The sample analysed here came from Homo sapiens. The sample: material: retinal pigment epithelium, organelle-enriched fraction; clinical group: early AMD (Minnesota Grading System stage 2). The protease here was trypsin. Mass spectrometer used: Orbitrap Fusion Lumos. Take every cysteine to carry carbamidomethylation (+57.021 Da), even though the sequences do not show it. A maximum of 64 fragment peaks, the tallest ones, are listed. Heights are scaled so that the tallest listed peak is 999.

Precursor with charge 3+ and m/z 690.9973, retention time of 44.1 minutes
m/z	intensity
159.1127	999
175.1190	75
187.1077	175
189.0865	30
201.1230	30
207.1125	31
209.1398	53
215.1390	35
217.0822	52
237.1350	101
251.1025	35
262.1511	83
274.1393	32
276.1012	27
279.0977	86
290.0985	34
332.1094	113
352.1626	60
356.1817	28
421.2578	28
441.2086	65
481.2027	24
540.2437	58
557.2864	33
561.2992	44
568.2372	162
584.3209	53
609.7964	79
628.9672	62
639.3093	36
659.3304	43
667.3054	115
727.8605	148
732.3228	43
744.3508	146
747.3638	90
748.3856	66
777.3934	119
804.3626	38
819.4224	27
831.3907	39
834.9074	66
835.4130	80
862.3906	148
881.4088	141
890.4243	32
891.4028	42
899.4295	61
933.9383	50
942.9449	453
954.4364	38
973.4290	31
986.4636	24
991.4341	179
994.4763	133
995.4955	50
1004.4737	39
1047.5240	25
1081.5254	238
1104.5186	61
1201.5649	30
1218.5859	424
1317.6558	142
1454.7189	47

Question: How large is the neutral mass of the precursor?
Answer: First m/z − 1.00728, then × 3: 2069.970 Da.

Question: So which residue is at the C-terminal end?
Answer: R = arginine.

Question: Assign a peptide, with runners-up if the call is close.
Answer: SVSEDVHVHSLHCYFVR - near certain, 99%

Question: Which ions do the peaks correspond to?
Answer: a(2) 159.1127, y(1) 175.1190, b(2) 187.1077, int. SE-CO 189.0865, int. SL 201.1230, int. VH-CO 209.1398, int. SE 217.0822, int. VH 237.1350, b(3) 274.1393, int. SED 332.1094, int. DVH 352.1626, y(3) 421.2578, y(6)²⁺ 441.2086, int. EDVH 481.2027, y(4) 584.3209, y(9)²⁺ 609.7964, y(15)³⁺ 628.9672, y(10)²⁺ 659.3304, y(11)²⁺ 727.8605, y(5) 744.3508, y(12)²⁺ 777.3934, y(13)²⁺ 834.9074, y(13)²⁺ isotope 835.4130, y(6) 881.4088, y(14)-H2O²⁺ 890.4243, y(14)²⁺ 899.4295, y(15)-H2O²⁺ 933.9383, y(15)²⁺ 942.9449, y(8) 1081.5254, y(9)-NH3 1201.5649, y(9) 1218.5859, y(10) 1317.6558, y(11) 1454.7189
Probable second peptide in the scan: YDIEDGEAIDSR/2 at m/z 691.81, with y(2) 262.1511, b(2) 279.0977, y(5) 561.2992, y(7) 747.3638, y(8) 862.3906, y(9) 991.4341, y(10) 1104.5186